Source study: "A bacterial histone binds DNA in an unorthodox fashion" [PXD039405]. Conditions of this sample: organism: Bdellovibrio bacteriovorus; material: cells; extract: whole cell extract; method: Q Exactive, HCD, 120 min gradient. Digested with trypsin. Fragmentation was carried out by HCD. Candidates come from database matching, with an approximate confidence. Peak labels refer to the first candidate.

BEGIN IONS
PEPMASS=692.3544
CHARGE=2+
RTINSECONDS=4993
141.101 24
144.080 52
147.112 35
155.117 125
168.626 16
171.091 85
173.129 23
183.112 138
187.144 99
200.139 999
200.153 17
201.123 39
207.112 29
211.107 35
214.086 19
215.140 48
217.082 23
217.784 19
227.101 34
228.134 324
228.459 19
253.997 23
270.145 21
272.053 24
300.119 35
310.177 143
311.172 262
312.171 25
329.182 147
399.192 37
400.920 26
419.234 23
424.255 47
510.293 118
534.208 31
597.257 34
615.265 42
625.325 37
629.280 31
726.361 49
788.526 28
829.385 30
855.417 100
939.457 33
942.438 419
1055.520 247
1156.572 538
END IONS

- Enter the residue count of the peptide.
  Number of residues: 12.

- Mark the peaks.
  147.112 is y1, 310.177 is y2, 510.293 is y4, 625.325 is y5, 726.361 is y6, 855.417 is y7, 942.438 is y8, 1055.520 is y9, 1156.572 is y10, 228.134 is b2, 329.182 is b3, 211.107 is b2-NH3, 311.172 is b3-H2O, 424.255 is b4-H2O, 200.139 is a2, 173.129 is int(LS-CO), 183.112 is int(LS-H2O), 187.144 is int(IT-CO), 201.123 is int(LS), 215.140 is int(IT), 217.082 is int(SE)

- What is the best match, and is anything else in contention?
  NITLSETDTVYK - 99%

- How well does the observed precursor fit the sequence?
  A theoretical m/z of 692.3537 puts the error at +1.0 ppm.

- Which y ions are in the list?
  y1, y2, y4, y5, y6, y7, y8, y9 and y10.